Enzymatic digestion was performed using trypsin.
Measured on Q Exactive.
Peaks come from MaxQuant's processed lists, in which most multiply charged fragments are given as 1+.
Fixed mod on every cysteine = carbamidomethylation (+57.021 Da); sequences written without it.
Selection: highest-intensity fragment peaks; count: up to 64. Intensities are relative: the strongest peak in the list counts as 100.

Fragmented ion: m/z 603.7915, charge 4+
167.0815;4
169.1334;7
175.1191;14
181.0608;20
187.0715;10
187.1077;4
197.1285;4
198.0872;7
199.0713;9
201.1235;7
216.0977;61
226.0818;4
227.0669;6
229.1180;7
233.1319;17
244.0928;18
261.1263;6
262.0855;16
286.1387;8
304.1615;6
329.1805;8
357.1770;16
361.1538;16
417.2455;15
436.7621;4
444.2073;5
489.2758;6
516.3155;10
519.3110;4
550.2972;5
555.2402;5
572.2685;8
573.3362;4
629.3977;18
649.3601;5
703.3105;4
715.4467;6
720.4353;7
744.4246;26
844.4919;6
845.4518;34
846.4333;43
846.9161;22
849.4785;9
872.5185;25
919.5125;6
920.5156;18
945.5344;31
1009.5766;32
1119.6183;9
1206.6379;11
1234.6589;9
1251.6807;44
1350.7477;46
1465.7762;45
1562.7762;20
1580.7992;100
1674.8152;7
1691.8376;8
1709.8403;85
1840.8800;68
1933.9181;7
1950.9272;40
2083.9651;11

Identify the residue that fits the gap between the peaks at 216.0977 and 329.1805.
With a residue mass of 113.0841, leucine or isoleucine (L/I) matches the gap of 113.0828.

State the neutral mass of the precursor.
The neutral mass is 2411.137 Da, from (m/z − 1.00728) × 4.

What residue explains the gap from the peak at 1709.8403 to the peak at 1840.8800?
gap=131.0397; residue=methionine (M); residue mass=131.0405

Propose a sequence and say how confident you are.
SQLDQMEDDVNQHKDLVIER
Probability: 99%
Alternative assignments: none

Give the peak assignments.
175.1191 (y_1) | 198.0872 (b_2-18) | 199.0713 (b_2-17) | 201.1235 (internal LD-28) | 216.0977 (b_2) | 229.1180 (internal LD) | 244.0928 (internal DQ) | 304.1615 (y_2) | 329.1805 (b_3) | 357.1770 (internal QLD) | 417.2455 (y_3) | 436.7621 (y_7(2+)) | 444.2073 (b_4) | 516.3155 (y_4) | 555.2402 (b_5-17) | 572.2685 (b_5) | 629.3977 (y_5) | 703.3105 (b_6) | 744.4246 (y_6) | 846.9161 (y_14-17(2+)) | 872.5185 (y_7) | 1009.5766 (y_8) | 1119.6183 (y_9-18) | 1234.6589 (y_10-17) | 1251.6807 (y_10) | 1350.7477 (y_11) | 1465.7762 (y_12) | 1562.7762 (y_13-18) | 1580.7992 (y_13) | 1691.8376 (y_14-18) | 1709.8403 (y_14) | 1840.8800 (y_15) | 1950.9272 (y_16-18) | 2083.9651 (y_17)

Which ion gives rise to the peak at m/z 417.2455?
At m/z 417.2455 the ion is y_3, which denotes the last 3 residues (IER), charge 1+.